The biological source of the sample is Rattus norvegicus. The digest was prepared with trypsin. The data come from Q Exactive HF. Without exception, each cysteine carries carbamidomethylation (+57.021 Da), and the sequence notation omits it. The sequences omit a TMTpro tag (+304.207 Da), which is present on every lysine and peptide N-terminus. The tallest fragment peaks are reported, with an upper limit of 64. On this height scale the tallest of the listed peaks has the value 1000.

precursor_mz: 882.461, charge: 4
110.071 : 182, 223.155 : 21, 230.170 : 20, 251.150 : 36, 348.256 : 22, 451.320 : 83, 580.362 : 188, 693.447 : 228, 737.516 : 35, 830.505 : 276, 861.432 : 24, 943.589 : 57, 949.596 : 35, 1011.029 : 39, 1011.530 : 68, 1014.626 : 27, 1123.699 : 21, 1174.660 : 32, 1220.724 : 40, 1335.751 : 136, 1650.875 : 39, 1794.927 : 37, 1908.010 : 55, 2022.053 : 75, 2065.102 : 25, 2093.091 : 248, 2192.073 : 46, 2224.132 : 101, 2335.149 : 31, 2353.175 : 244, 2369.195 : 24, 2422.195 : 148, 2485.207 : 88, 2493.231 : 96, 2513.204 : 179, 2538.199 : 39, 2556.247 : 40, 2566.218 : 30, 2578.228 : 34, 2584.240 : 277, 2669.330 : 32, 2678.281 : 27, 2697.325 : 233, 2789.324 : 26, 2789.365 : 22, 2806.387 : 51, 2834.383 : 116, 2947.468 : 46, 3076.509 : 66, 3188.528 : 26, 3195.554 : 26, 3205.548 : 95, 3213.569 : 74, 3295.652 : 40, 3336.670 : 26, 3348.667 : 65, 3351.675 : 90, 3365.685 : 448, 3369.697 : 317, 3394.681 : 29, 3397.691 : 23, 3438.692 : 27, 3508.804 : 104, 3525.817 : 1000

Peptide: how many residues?
Residues: 22.

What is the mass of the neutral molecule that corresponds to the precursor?
3525.815 Da = 4 × (m/z − 1.00728).

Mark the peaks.
Imm-H = 110.071; int. LH-CO = 223.155; int. LH = 251.150; y1 = 451.320; y2 = 580.362; y3 = 693.447; b1 = 737.516; y4 = 830.505; y5 = 943.589; b3 = 949.596; b12 2+ = 1011.530; y6 = 1014.626; y7 = 1174.660; b5 = 1220.724; b6 = 1335.751; b8 = 1650.875; b10 = 1794.927; b11 = 1908.010; b12 = 2022.053; a13 = 2065.102; b13 = 2093.091; y16 = 2192.073; b14 = 2224.132; b15-H2O = 2335.149; b15 = 2353.175; a16 = 2485.207; b16 = 2513.204; a17 = 2556.247; b17-H2O = 2566.218; y19 = 2578.228; b17 = 2584.240; a18 = 2669.330; b18 = 2697.325; a19 = 2806.387; b19 = 2834.383; b20 = 2947.468; b21 = 3076.509

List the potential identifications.
KPDRDDWESGLNAMECALHLEK (99%)

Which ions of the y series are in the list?
y1, y2, y3, y4, y5, y6, y7, y16 and y19.